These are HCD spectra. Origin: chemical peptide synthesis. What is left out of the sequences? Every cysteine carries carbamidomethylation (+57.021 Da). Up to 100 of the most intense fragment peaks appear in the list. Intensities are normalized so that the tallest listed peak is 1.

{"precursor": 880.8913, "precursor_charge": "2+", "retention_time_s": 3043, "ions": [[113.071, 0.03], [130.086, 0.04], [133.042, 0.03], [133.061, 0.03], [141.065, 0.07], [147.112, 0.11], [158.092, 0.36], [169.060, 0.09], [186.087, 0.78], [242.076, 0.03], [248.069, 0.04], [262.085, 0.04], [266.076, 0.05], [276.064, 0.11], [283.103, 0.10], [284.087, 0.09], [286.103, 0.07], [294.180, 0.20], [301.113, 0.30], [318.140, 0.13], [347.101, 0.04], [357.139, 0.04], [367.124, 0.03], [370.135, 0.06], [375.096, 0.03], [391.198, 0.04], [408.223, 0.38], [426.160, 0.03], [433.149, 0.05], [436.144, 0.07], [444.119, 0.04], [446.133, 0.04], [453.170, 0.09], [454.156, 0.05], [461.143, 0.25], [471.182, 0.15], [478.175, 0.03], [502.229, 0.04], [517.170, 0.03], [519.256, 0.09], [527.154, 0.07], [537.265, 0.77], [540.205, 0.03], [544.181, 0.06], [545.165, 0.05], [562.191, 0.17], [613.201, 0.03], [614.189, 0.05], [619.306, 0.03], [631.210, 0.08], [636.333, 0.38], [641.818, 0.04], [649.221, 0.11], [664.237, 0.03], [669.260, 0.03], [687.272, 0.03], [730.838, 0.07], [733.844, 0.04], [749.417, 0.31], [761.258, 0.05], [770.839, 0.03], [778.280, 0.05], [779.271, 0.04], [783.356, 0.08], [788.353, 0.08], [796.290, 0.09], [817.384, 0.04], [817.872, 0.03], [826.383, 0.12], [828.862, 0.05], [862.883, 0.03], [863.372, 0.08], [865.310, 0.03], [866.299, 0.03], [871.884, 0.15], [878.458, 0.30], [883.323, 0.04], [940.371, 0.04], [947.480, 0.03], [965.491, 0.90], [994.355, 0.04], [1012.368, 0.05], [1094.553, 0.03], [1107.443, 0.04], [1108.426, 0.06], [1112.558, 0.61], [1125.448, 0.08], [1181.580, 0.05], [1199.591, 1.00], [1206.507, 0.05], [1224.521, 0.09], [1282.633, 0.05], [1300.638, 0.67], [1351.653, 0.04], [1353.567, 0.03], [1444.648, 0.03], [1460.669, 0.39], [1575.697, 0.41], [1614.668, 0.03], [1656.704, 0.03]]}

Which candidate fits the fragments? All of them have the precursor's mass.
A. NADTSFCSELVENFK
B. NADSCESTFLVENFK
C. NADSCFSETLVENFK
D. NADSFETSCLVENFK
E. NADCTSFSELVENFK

Choice E, NADCTSFSELVENFK. Tally of matched b and y ions: 21 for A, 18 for B, 17 for C, 17 for D and 27 for E.

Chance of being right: 99%
Fragment ions: 1199.591 y10, 965.491 y8, 186.087 b2, 537.265 y4, 1300.638 y11, 1112.558 y9, 1575.697 y13, 1460.669 y12, 408.223 y3, 636.333 y5, 158.092 a2, 749.417 y6, 301.113 b3, 878.458 y7, 461.143 b4, 294.180 y2, 562.191 b5, 871.884 p-H2O++, 147.112 y1, 276.064 internal-DC, 649.221 b6, 283.103 b3-H2O, 796.290 b7, 1224.521 b11, 519.256 y4-H2O, 284.087 b3-NH3, 169.060 b2-NH3, 1125.448 b10, 631.210 b6-H2O, 788.353 y13++, 730.838 y12++, 544.181 b5-H2O, 1108.426 b10-NH3, 778.280 b7-H2O, 1282.633 y11-H2O, 433.149 a4, 1012.368 b9, 545.165 b5-NH3, 1181.580 y10-H2O, 1206.507 b11-H2O, 130.086 y1-NH3, 994.355 b9-H2O, 262.085 internal-CT, 248.069 internal-DC-CO, 391.198 y3-NH3, 883.323 b8, 347.101 internal-ADC, 779.271 b7-NH3, 641.818 y11-H2O++, 444.119 b4-NH3, 1107.443 b10-H2O, 947.480 y8-H2O, 866.299 b8-NH3, 1353.567 b12, 1094.553 y9-H2O, 133.042 immonium C(cam), 1614.668 b14, 865.310 b8-H2O, 619.306 y5-NH3